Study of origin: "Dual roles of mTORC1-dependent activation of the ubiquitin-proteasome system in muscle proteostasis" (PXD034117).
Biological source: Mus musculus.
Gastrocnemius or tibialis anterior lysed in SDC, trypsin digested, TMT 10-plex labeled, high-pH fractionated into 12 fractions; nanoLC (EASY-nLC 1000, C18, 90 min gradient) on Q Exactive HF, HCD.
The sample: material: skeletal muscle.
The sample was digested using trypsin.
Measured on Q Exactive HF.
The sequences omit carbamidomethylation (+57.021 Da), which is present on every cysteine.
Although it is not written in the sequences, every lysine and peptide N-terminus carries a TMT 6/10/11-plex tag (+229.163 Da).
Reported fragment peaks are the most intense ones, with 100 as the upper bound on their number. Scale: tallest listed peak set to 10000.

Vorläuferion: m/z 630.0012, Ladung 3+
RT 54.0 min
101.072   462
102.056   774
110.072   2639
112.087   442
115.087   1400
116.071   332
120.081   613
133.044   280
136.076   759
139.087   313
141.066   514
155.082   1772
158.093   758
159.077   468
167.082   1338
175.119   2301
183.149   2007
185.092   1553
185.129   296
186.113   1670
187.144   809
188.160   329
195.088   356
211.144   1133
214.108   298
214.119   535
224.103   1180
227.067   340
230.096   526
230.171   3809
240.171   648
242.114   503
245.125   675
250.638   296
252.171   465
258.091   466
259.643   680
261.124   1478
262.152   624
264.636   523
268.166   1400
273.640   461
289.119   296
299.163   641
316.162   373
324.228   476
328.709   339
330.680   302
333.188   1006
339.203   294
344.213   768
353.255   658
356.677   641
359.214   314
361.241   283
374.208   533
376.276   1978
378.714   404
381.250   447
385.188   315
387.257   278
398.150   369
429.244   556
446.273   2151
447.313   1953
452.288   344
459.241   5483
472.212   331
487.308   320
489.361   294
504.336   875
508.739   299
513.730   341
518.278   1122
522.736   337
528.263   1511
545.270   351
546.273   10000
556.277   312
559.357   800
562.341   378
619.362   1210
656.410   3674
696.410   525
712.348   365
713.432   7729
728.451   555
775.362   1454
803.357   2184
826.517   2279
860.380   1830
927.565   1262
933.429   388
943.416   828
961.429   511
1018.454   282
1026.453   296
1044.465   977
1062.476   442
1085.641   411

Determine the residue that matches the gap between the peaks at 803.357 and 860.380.
The residue mass of glycine (G) is 57.021, which matches the gap of 57.023.

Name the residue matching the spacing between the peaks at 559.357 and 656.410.
The residue mass of proline (P) is 97.053, which matches the gap of 97.053.

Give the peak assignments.
- y1 +R, 175.119
- y2 +S, 262.152
- y3 +A, 333.188
- y4 +L, 446.273
- y5 +I, 559.357
- y6 +P, 656.410
- y6++, 328.709
- y7 +G, 713.432
- y8 +I, 826.517
- y9 +T, 927.565
- y11 +GT, 1085.641
- b1 +N, 344.213
- b2 +D, 459.241
- b3 +S, 546.273
- b5 +PC, 803.357
- b6 +G, 860.380
- b7 +T, 961.429
- b8 +T, 1062.476
- y1-NH3, 158.093
- y2-NH3, 245.125
- y3-NH3, 316.162
- y4-NH3, 429.244
- y7-NH3, 696.410
- b3-H2O, 528.263
- b7-H2O, 943.416
- b8-H2O, 1044.465
- a3, 518.278
- a5, 775.362
- a7, 933.429
- int. GT-H2O, 141.066
- int. GP, 155.082
- int. GT, 159.077
- int. SP-H2O, 167.082
- int. PI-CO, 183.149
- int. SP, 185.092
- int. LA, 185.129
- int. PI, 211.144
- int. PC-CO, 230.096
- int. PC, 258.091
- int. IGP, 268.166
- int. PIL, 324.228
- int. IGPI, 381.250
- imm. R-NH3, 112.087
- imm. C(cam), 133.044
- cleaved tag, 230.171

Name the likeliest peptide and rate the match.
NDSPCGTTIGPILASR
ID confidence: very high, 99%

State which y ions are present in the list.
y1, y2, y3, y4, y5, y6, y7, y8, y9 and y11.

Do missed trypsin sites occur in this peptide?
None.

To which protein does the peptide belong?
Aspartyl aminopeptidase (Dnpep, Q9Z2W0), residues 407 to 422; the same sequence is also encoded elsewhere (other genes: 1).